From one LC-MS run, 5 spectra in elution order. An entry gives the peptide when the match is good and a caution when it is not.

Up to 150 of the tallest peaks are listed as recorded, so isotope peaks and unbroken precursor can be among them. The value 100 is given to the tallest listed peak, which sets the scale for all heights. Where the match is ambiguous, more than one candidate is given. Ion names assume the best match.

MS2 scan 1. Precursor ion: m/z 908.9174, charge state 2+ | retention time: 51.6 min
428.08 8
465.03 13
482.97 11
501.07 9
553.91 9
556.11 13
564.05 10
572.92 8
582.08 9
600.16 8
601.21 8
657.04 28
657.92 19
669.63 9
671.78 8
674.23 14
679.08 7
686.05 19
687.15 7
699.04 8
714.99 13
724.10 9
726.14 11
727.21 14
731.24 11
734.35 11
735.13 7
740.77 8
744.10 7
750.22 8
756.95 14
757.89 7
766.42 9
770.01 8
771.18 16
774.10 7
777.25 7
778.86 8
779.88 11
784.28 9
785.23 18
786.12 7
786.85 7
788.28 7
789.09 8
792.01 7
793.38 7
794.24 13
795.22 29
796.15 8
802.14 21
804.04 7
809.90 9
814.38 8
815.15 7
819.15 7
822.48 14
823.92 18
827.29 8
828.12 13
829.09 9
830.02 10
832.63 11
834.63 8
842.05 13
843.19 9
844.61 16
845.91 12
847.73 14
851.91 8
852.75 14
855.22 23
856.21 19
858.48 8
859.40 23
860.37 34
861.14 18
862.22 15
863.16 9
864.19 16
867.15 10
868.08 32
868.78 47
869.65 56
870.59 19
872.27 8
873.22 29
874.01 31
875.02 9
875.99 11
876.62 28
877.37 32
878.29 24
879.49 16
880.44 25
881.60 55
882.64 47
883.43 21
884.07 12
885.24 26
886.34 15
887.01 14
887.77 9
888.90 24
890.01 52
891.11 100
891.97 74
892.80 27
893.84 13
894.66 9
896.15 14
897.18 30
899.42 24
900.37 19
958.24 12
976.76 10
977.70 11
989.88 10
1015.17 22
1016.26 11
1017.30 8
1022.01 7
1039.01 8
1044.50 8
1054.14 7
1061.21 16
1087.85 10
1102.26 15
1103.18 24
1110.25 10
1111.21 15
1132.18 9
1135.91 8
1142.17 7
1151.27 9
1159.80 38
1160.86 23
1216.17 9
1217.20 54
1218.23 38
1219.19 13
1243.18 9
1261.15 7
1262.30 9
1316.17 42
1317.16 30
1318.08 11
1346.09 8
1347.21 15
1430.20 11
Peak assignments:
  482.97 b6-18
  501.07 b6
  556.11 y4
  582.08 b7-18
  657.04 y5
  714.99 b8
  770.01 y6
  774.10 a9
  802.14 b9
  958.24 y8
  1015.17 y9
  1016.26 y9 13C
  1102.26 y10
  1142.17 b13-18
  1217.20 y11
  1218.23 y11 13C
  1261.15 b14
  1316.17 y12
  1317.16 y12 13C
First choice: GN(+0.98)GGTIVDSGSTLTFM(+15.99)DK
Estimated confidence: 90%

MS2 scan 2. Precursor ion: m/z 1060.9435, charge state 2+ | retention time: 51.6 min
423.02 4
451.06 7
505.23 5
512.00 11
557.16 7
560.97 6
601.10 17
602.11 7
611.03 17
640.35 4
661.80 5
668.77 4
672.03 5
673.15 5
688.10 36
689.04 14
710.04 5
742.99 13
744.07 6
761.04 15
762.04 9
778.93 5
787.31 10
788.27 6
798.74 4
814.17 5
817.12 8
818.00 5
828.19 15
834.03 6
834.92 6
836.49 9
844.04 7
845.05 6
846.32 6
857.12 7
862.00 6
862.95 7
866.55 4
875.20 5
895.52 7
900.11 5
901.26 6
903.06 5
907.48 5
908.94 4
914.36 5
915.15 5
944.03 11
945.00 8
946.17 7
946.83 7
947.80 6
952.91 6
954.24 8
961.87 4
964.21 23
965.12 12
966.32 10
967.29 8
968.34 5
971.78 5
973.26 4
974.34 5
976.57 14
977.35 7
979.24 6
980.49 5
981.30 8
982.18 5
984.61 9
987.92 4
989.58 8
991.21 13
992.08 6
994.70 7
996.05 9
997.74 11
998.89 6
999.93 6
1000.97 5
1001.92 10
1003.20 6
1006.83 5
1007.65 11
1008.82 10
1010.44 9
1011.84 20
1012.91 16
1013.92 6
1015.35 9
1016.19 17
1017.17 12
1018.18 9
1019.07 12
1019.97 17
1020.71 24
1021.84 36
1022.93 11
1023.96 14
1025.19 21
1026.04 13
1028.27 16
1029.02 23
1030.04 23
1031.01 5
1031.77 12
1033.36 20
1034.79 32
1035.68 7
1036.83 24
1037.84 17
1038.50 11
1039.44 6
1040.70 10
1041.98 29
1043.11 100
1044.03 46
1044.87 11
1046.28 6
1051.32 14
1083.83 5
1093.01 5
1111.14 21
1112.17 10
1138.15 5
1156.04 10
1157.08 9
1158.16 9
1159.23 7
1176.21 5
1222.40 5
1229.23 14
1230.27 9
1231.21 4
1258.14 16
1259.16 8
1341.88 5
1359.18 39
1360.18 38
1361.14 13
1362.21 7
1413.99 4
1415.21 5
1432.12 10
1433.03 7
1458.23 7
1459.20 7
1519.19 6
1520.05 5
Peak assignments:
  560.97 b6
  601.10 y5
  602.11 y5 13C
  688.10 y6
  689.04 y6 13C
  742.99 b8-18
  744.07 b8-18 13C
  761.04 b8
  762.04 b8 13C
  817.12 y7
  818.00 y7 13C
  844.04 b9-18
  862.00 b9
  964.21 y8
  965.12 y8 13C
  991.21 b10-18
  992.08 b10-18 13C
  1051.32 p-18^2
  1111.14 y9
  1112.17 y9 13C
  1138.15 b11-18
  1156.04 b11
  1157.08 b11 13C
  1258.14 y10
  1259.16 y10 13C
  1359.18 y11
  1360.18 y11 13C
  1432.12 b13
  1433.03 b13 13C
First choice: ADDGSDTVTFM(+15.99)FESPNQDK via the M+1 peak
Estimated confidence: 99%

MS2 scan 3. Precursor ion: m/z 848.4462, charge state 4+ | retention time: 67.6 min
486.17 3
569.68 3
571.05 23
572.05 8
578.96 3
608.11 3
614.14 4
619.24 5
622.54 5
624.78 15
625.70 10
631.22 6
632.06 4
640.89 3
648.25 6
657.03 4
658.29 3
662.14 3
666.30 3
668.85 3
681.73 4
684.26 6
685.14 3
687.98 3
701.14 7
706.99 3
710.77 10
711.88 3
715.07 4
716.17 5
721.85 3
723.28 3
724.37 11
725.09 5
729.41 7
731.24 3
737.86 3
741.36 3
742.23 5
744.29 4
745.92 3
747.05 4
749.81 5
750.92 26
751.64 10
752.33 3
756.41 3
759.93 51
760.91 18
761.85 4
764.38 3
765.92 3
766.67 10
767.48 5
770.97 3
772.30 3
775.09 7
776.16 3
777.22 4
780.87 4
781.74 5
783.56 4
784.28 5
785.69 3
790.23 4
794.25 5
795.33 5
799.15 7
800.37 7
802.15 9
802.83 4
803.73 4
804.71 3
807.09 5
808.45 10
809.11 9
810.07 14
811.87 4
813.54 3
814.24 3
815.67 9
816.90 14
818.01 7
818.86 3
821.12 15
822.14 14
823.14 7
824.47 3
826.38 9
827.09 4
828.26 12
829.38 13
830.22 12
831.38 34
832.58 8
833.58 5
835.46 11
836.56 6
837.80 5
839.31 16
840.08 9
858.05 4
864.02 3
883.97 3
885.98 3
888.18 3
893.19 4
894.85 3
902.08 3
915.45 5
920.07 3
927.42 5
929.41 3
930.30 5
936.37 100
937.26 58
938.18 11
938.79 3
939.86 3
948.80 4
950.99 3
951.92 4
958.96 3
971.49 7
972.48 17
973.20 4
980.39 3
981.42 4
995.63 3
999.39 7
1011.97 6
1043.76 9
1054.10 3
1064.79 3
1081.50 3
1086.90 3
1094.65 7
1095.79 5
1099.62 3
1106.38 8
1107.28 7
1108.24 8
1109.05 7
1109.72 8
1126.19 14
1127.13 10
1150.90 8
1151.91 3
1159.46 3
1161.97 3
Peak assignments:
  624.78 y19^3
  724.37 b14^2
  759.93 b15^2
  766.67 y15^2 or y23-18^3
  802.15 y16^2
  808.45 b16^2
  835.46 y7
  836.56 y7 13C
  936.37 y19^2
  972.48 y20^2
First choice: VEQAHPVGVASVSWAPATAPGDLVGTGLVDPVHR via the M+1 peak
Estimated confidence: 55%

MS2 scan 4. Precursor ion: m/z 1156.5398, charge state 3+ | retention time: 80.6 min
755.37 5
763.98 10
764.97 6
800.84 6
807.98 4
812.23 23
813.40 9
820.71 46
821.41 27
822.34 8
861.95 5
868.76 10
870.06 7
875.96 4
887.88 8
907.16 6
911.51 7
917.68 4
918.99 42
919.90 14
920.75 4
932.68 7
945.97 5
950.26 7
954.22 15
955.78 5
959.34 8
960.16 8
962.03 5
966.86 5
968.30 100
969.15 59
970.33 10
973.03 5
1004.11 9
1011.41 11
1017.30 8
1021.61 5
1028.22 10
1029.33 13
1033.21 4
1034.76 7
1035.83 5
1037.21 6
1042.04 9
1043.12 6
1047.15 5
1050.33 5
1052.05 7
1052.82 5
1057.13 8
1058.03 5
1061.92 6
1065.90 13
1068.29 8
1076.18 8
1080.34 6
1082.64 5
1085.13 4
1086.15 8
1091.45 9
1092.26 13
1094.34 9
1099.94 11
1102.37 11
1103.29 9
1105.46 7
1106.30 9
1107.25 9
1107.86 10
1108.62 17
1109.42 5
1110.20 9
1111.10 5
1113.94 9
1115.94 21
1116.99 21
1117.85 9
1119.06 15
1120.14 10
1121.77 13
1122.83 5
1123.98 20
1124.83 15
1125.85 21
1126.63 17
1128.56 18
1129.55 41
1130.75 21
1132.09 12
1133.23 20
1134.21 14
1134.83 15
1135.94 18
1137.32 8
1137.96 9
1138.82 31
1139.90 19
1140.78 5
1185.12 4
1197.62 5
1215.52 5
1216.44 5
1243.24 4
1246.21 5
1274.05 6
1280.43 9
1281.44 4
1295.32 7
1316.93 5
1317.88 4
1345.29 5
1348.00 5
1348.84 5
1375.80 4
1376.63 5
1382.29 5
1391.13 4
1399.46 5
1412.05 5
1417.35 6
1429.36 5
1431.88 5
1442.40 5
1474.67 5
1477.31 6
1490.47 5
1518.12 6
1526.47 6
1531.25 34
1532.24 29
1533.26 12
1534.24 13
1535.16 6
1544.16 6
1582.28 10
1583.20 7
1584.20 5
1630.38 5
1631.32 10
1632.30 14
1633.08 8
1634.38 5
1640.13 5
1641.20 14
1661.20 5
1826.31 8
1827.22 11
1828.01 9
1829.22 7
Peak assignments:
  820.71 b14^2
  918.99 b16^2
  968.30 b17^2
  1632.30 b29^2
First choice: LSGDDVGELHYQYYPVVPAEVVEQEM(+15.99)AEVGGA via the M+1 peak
Estimated confidence: 75%

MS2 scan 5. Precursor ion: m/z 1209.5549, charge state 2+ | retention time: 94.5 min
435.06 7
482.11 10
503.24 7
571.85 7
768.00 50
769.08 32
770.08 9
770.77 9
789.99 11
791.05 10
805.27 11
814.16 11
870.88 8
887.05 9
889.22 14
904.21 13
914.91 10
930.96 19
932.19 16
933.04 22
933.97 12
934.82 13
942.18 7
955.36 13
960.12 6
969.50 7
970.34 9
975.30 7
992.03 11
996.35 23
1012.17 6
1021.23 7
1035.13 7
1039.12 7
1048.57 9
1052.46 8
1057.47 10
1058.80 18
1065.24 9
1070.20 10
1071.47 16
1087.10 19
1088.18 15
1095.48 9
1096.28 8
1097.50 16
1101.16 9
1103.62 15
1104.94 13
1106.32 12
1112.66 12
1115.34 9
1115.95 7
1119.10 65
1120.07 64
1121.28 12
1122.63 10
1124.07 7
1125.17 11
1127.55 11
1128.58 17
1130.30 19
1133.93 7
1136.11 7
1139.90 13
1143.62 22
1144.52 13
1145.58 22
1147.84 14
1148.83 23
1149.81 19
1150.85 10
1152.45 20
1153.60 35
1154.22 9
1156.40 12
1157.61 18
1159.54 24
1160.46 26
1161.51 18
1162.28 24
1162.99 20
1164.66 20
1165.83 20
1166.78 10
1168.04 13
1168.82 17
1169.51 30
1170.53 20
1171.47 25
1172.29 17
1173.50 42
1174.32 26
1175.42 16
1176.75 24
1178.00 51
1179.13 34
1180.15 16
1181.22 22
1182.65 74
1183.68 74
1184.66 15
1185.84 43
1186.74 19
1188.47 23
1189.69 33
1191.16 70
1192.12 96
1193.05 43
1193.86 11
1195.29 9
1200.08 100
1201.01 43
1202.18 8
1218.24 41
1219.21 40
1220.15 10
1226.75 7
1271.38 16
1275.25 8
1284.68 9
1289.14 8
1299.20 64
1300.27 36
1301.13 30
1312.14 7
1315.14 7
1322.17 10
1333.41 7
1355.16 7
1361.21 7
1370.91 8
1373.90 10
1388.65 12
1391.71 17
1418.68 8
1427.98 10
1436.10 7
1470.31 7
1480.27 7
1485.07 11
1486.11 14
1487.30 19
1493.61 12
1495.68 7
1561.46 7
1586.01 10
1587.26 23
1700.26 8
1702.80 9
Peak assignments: no assignments
First choice: unknown

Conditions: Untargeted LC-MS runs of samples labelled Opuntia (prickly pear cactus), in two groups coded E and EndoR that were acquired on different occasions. The digest was prepared with trypsin. MS/MS fragmentation: CID. Fragments were measured at unit resolution, so match them within 0.5 m/z.